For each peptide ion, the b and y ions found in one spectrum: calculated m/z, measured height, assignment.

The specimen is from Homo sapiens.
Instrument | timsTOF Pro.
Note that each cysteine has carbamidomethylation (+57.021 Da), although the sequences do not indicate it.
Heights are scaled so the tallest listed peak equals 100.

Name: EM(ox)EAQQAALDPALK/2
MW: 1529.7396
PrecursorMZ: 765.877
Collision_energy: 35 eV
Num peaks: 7
428.287 80 y(4)
477.165 42 b(4)
605.224 25 b(5)
656.398 76 y(6)
727.435 100 y(7)
798.472 70 y(8)
926.531 59 y(9)

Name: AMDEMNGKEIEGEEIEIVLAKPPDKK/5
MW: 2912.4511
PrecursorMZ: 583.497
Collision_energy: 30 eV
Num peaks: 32
275.208 14 y(2)
292.674 25 y(5)(2+)
318.112 24 b(3)
390.235 10 y(3)
447.154 23 b(4)
448.782 19 y(8)(2+)
487.287 49 y(4)
498.316 31 y(9)(2+)
503.702 16 b(9)(2+)
554.858 6 y(10)(2+)
560.244 7 b(10)(2+)
578.195 25 b(5)
584.340 100 y(5)
619.379 28 y(11)(2+)
624.765 24 b(11)(2+)
653.276 16 b(12)(2+)
675.921 20 y(12)(2+)
712.435 22 y(6)
717.797 14 b(13)(2+)
740.443 32 y(13)(2+)
749.259 19 b(7)
782.319 15 b(14)(2+)
783.472 25 y(7)
833.475 19 y(15)(2+)
877.354 13 b(8)
896.556 27 y(8)
995.625 34 y(9)
1006.397 15 b(9)
1108.709 9 y(10)
1119.481 2 b(10)
1237.751 10 y(11)
1248.524 16 b(11)

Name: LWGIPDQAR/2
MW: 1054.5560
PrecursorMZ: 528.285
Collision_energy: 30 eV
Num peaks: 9
300.171 14 b(2)
357.192 30 b(3)
374.215 26 y(3)
470.276 14 b(4)
489.242 23 y(4)
586.294 100 y(5)
699.378 8 y(6)
756.400 77 y(7)
942.479 16 y(8)

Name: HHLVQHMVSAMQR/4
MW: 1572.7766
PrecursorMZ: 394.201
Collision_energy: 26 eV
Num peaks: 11
275.125 46 b(2)
303.178 71 y(2)
376.701 72 b(6)(2+)
388.209 7 b(3)
434.218 100 y(3)
487.278 65 b(4)
505.255 23 y(4)
592.287 40 y(5)
615.336 49 b(5)
752.395 42 b(6)
883.436 31 b(7)

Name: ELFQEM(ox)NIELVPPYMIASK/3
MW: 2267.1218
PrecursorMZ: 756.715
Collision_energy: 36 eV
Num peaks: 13
453.741 100 y(8)(2+)
518.261 36 b(4)
549.307 47 y(5)
712.370 29 y(6)
794.339 19 b(6)
809.423 28 y(7)
906.475 91 y(8)
908.382 36 b(7)
1005.544 49 y(9)
1021.466 69 b(8)
1118.628 49 y(10)
1150.509 17 b(9)
1263.593 66 b(10)